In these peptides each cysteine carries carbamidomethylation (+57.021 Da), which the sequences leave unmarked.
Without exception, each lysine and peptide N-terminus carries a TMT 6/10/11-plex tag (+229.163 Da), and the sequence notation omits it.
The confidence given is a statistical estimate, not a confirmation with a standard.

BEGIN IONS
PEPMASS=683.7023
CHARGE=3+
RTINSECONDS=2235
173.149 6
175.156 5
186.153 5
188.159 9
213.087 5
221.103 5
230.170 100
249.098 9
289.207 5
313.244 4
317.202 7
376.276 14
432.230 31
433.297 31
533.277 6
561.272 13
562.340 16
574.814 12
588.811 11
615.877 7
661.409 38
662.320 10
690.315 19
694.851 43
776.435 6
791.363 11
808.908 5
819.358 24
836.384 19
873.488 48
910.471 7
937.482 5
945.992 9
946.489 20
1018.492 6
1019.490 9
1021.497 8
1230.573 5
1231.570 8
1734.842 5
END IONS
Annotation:
- 376.276: y1
- 433.297: y2
- 562.340: y3
- 661.409: y4
- 776.435: y5
- 873.488: y6
- 615.877: y7++
- 317.202: b1
- 432.230: b2
- 561.272: b3
- 690.315: b4
- 819.358: b5
- 588.811: b6++
- 694.851: b8++
- 808.908: b10++
- 289.207: a1
- 533.277: a3
- 662.320: a4
- 791.363: a5
- 213.087: int PD
- 230.170: tag ion
Top candidate: SDEEEKPDVEGK
Confidence: 0.99
Alternatives: none
Modified residues: only the fixed ones
Bonds covered: 11 of 11
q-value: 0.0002
From protein: Transcription elongation factor A protein-like 3 (TCEAL3, Q969E4)
Location: 30-41
Observed mass: 2048.085 Da

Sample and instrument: Organisms in this study: Homo sapiens and Mus musculus. Cryo-pulverized tumors lysed in 8M urea, LysC/trypsin digested, TMT11 labelled, high-pH RP fractionated (96 to 25 fractions); Fe-NTA phosphopeptide enrichment; Easy-nLC 1200 with Orbitrap Fusion Lumos, HCD. Sample conditions: material: patient-derived xenograft tumor; clinical group: ER-positive breast cancer; fraction: 05. Protease for the digest: trypsin. Frag. method: HCD.